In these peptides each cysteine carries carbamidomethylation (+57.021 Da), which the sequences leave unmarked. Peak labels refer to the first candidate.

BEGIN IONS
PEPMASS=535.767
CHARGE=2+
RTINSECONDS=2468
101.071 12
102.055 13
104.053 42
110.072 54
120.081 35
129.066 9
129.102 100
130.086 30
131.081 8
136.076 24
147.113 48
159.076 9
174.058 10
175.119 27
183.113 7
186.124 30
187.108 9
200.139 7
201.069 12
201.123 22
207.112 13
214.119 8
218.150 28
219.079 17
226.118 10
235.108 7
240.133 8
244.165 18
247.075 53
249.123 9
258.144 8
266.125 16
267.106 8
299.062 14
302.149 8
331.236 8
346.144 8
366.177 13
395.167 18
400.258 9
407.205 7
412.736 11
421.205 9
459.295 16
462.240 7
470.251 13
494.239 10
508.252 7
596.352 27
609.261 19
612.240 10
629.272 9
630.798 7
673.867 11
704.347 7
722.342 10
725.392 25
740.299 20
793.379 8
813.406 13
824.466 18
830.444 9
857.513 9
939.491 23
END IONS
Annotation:
y1 +K	147.113
y2 +A	218.150
y3 +I	331.236
y4 +Q	459.295
y5 +H	596.352
y6 +E	725.392
y7 +V	824.466
y7²⁺	412.736
y8 +D	939.491
y8²⁺	470.251
b2 +MD	247.075
b3 +V	346.144
b5 +EH	612.240
b6 +Q	740.299
y1-H2O	129.102
y1-NH3	130.086
y2-H2O	200.139
y2-NH3	201.123
a2	219.079
int HQ	266.125
int VEH	366.177
int EHQ	395.167
int VEHQ	494.239
int EHQI	508.252
immonium Q	101.071
immonium E	102.055
immonium M	104.053
immonium H	110.072
Sequence: MDVEHQIAK
How sure: firm
Alternatives: none found
Formula: C45H75N13O15S
Monoisotopic mass: 1069.5226 Da
Share of listed intensity explained: 61%
Bond coverage: 8 of 8
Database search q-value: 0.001
Protein: T-complex protein 1 subunit epsilon (DPMN_078867, A0A9D3YRZ6)
Position in protein: 81-89
Specificity: one end was not made by the enzyme
Residues whose order the peaks leave open: none

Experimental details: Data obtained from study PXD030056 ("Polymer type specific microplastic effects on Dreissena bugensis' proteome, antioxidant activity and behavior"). The sample material stems from Dreissena rostriformis bugensis. The sample: material: digestive gland. The proteins had been digested by trypsin. Analysis was carried out on Q Exactive HF-X.